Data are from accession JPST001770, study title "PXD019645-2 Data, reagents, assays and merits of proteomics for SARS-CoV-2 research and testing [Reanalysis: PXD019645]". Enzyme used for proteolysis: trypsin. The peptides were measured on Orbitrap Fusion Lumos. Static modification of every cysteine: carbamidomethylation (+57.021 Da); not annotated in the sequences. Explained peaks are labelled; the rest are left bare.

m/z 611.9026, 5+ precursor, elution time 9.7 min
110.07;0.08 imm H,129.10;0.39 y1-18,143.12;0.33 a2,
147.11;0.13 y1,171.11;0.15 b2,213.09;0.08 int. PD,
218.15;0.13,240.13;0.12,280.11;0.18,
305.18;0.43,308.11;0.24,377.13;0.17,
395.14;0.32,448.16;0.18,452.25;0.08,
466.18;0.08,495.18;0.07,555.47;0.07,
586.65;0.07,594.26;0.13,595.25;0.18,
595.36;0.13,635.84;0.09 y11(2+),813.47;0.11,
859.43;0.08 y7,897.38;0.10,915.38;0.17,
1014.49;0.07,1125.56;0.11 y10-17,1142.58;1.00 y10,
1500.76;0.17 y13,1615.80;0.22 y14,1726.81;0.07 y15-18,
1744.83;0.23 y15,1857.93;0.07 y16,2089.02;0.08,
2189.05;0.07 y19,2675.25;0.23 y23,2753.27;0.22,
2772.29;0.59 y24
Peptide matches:
  GLLPDSFHTETLEDTEKPSVNERPSEK [fairly confident]
Modifications: none; Theoretical neutral mass: 3054.4782 Da; Precursor error: -0.5 ppm; Matched intensity: 55%; Cleavages seen: 12 of 26; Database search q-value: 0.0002; Order taken from the database: G1-L2, D5-H8, T9-T11, T15-E16, P18-V20, N21-E26